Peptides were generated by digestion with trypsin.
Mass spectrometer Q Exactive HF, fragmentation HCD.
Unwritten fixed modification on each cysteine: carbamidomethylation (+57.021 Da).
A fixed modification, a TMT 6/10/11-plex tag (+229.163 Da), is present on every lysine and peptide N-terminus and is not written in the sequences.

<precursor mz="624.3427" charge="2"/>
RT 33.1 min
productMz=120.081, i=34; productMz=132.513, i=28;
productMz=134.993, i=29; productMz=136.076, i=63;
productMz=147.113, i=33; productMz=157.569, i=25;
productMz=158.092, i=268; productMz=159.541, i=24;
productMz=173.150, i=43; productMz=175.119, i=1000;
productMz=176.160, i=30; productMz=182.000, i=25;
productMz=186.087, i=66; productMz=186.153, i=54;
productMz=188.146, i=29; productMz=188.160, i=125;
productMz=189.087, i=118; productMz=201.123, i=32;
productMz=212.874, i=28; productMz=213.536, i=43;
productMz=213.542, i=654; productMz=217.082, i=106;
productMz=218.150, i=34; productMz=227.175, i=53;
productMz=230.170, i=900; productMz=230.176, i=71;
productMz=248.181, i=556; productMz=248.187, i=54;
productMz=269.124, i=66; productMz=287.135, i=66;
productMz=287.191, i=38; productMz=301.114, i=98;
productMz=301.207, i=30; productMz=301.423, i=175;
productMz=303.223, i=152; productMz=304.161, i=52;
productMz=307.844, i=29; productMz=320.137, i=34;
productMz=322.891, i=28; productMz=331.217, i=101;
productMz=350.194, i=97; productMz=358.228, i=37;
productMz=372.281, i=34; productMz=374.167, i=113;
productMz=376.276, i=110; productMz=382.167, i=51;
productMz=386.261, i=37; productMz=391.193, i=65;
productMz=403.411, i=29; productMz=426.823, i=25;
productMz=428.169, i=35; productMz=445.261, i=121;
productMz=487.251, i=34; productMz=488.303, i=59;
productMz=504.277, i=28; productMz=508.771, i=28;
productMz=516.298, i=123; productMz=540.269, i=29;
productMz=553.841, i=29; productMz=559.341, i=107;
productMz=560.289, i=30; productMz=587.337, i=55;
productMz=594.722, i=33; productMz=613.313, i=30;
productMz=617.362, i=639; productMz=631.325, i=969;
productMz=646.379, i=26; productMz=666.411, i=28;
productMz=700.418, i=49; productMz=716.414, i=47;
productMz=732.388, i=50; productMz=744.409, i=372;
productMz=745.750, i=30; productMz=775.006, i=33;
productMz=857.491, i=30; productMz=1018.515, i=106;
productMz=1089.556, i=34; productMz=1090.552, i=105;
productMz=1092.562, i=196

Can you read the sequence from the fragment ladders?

Neutral mass 1246.671 Da (precursor m/z 624.3427, 2+).

y ladder as read from the C-terminus, with water plus a proton (19.018) as the base:
y1 175.119: +156.101 = R
y2 304.161: +129.042 = E
y3 391.193: +87.032 = S
y4 504.277: +113.084 = L/I
y5 617.362: +113.085 = L/I
y6 732.388: +115.026 = D
From the end of the y ladder to the whole peptide (MH+): 515.29 = residues left unassigned

b ladder, read from the N-terminal end, beginning with a proton (1.007):
b1 331.217: +330.210 = T with the terminal +229.16
b2 445.261: +114.044 = N
b3 516.298: +71.037 = A
b4 631.325: +115.027 = D
b5 744.409: +113.084 = L/I
b6 857.491: +113.082 = L/I
Taking water and the last b ion from MH+ leaves 372.18 = possibly W + W

The assignment is TNADLLSER, and calculation gives its mass as 1246.672 Da. Telling L from I takes more than these masses.

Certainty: very high, 99%
Labelled peaks:
| m/z | ion |
|---|---|
| 175.119 | y1 +R |
| 304.161 | y2 +E |
| 391.193 | y3 +S |
| 504.277 | y4 +L |
| 617.362 | y5 +L |
| 732.388 | y6 +D |
| 331.217 | b1 +T |
| 445.261 | b2 +N |
| 516.298 | b3 +A |
| 631.325 | b4 +D |
| 744.409 | b5 +L |
| 857.491 | b6 +L |
| 158.092 | y1-NH3 |
| 287.135 | y2-NH3 |
| 374.167 | y3-NH3 |
| 487.251 | y4-NH3 |
| 613.313 | b4-H2O |
| 303.223 | a1 |
| 488.303 | a3 |
| 716.414 | a5 |
| 186.087 | int(NA) |
| 189.087 | int(SE-CO) |
| 201.123 | int(LS) |
| 217.082 | int(SE) |
| 227.175 | int(LL) |
| 301.114 | int(NAD) |
| 230.170 | tag ion |